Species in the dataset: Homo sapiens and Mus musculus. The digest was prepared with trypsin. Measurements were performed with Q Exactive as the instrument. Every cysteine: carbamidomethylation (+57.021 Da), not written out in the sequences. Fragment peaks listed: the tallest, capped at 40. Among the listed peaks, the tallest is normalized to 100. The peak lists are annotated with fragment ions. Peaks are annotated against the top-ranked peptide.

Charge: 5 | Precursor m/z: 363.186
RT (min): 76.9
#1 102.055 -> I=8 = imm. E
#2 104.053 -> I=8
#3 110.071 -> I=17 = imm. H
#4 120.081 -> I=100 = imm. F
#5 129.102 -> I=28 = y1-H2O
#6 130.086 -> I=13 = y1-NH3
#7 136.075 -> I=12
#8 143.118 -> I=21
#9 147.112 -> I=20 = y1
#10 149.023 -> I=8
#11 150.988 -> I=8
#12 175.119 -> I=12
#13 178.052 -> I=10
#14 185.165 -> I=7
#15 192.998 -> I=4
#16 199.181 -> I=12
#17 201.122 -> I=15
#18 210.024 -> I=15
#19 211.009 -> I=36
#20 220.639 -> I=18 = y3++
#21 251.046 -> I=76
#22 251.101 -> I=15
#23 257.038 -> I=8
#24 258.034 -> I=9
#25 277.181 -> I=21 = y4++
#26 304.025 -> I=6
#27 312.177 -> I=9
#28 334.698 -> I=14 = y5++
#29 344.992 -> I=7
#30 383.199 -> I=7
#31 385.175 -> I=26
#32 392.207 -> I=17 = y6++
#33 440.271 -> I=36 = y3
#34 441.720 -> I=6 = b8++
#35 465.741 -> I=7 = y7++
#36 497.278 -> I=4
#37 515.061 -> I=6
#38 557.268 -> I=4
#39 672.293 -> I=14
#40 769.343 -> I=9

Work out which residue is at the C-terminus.
It is lysine (K).

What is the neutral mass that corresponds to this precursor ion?
Evaluating 5 × (m/z − 1.00728) gives 1810.894 Da.

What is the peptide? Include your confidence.
IPDGERVDFDDIHRK
Posterior probability: 99%

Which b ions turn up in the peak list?
b8.

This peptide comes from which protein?
Troponin T, cardiac muscle (TNNT2, P45379, Homo sapiens), residues 89 to 103 (not unique: other genes encoding it, 1).

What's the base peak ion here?
m/z 120.081 is identified as imm. F, representing the immonium ion of phenylalanine.

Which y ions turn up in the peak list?
y1, y3, y4, y5, y6 and y7.